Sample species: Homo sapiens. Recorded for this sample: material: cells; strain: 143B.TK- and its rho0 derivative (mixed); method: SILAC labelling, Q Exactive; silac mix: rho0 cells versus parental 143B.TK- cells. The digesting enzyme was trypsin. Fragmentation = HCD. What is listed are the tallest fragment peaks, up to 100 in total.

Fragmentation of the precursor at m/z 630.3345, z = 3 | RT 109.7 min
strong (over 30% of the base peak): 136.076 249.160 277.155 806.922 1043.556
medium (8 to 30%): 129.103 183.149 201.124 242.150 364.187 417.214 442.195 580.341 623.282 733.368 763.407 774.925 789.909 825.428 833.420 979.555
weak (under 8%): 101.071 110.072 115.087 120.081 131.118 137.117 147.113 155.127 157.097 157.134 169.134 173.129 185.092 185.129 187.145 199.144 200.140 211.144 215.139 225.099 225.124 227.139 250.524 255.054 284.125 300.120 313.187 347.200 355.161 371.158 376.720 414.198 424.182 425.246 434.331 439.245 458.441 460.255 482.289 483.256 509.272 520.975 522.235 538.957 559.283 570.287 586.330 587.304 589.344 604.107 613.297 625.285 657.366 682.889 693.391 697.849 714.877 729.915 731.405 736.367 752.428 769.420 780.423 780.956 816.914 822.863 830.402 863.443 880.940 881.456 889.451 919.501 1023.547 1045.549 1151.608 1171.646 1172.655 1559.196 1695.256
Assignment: YISPDAAKPIPITEAM[+15.9949]R
Reliability: 0.99
Other contenders: none in contention
Calculated monoisotopic mass: 1887.9764 Da; Share of listed intensity explained: 69%; Bonds covered: 10 of 16; Organism: Homo sapiens; Neutral mass: 1887.982 Da; Stretches of unproven order: Y1-I2, P9-I10, E14-R17
Peaks accounted for: {"522.235": "y4", "623.282": "y5", "736.367": "y6", "833.420": "y7", "417.214": "y7 2+", "1043.556": "y9", "1171.646": "y10", "586.330": "y10 2+", "657.366": "y12 2+", "714.877": "y13 2+", "763.407": "y14 2+", "509.272": "y14 3+", "806.922": "y15 2+", "277.155": "b2", "364.187": "b3", "559.283": "y5-CH4SO", "769.420": "y7-CH4SO", "979.555": "y9-CH4SO", "731.405": "y14-CH4SO 2+", "774.925": "y15-CH4SO 2+", "249.160": "a2", "157.097": "SP-CO internal", "173.129": "IS-CO internal", "183.149": "PI-CO internal", "185.092": "SP internal", "187.145": "IT-CO internal", "200.140": "AK internal", "201.124": "IS internal", "211.144": "PI internal", "215.139": "IT internal", "284.125": "PDA internal", "300.120": "SPD internal", "355.161": "PDAA internal", "371.158": "SPDA internal", "483.256": "PDAAK internal", "136.076": "Imm-Y"}